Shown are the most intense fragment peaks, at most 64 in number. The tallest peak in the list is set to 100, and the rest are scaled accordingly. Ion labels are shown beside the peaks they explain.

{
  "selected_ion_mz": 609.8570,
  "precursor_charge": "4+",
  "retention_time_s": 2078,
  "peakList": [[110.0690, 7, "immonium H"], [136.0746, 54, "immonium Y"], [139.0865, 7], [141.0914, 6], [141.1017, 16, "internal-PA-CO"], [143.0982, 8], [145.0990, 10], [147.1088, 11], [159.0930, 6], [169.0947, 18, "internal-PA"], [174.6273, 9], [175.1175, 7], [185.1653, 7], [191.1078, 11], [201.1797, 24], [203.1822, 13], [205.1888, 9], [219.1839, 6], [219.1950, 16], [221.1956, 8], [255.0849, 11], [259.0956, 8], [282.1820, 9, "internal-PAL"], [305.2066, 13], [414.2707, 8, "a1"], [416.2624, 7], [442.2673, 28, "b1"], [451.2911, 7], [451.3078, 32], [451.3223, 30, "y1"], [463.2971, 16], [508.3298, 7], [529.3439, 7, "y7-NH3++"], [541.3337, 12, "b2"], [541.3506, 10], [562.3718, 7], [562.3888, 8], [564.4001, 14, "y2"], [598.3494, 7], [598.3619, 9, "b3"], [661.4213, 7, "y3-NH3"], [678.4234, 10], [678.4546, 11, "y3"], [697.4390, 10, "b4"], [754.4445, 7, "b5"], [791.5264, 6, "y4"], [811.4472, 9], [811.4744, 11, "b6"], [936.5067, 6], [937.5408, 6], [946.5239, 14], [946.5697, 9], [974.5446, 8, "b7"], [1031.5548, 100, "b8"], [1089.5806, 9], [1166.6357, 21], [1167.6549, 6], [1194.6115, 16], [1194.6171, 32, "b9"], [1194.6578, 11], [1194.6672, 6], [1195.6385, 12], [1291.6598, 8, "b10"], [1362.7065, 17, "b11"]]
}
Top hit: (itraq8)-HVGVGGYGYPALVALNLK(itraq8)
How sure: 99%
Molecular formula: C100[13C]14H182N28[15N]2O28; Mass error: -6.6 ppm; Bonds covered: 15 of 17; Order taken from the database: L12-A14

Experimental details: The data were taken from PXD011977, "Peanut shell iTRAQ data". The sample under study is from Arachis hypogaea. Sample conditions: run type: fraction series; material: shell; extract: high-pH reversed-phase peptide fraction; itraq channels: mixed treatment conditions. For digestion, trypsin was used. Acquired on TripleTOF 5600.